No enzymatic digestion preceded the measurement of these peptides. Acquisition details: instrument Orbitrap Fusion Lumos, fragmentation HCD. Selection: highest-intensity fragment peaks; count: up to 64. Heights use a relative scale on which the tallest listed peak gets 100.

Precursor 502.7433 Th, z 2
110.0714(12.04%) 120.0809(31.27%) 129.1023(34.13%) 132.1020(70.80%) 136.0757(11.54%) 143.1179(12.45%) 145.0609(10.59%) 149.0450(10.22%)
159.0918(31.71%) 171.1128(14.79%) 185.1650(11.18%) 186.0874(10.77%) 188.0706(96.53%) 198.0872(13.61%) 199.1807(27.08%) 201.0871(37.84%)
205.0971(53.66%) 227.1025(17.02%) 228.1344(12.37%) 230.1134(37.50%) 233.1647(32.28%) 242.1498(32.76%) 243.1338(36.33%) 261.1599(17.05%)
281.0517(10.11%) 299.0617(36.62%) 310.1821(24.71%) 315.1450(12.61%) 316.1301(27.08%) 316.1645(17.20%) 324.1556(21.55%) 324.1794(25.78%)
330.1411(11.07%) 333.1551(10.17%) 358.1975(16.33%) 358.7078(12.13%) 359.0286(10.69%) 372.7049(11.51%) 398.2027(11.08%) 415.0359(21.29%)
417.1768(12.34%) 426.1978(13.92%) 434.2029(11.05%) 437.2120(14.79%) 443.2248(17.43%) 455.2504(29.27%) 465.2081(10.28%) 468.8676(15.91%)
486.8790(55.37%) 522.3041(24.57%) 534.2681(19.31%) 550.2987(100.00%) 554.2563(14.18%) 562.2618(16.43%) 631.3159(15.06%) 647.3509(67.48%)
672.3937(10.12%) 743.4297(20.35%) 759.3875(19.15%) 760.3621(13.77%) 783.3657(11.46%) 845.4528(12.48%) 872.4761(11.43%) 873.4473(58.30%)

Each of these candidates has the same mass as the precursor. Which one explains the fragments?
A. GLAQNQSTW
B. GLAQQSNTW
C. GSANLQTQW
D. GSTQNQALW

Chosen: C (GSANLQTQW). b and y ions that find a matching peak: 3 for A, 3 for B, 7 for C and 4 for D.

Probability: 0.99
Peak assignments: 205.0971 y1 | 333.1551 y2 | 434.2029 y3 | 562.2618 y4 | 145.0609 b2 | 330.1411 b4 | 443.2248 b5 | 315.1450 y2-H2O | 316.1301 y2-NH3 | 417.1768 y3-NH3 | 198.0872 b3-H2O | 426.1978 b5-NH3 | 554.2563 b6-NH3 | 783.3657 b8-NH3 | 159.0918 immonium W
Looks chimeric with: LLDHAPPEI (2+, m/z 502.77): 132.1020 y1 | 358.1975 y3 | 455.2504 y4 | 550.2987 b5 | 647.3509 b6 | 873.4473 b8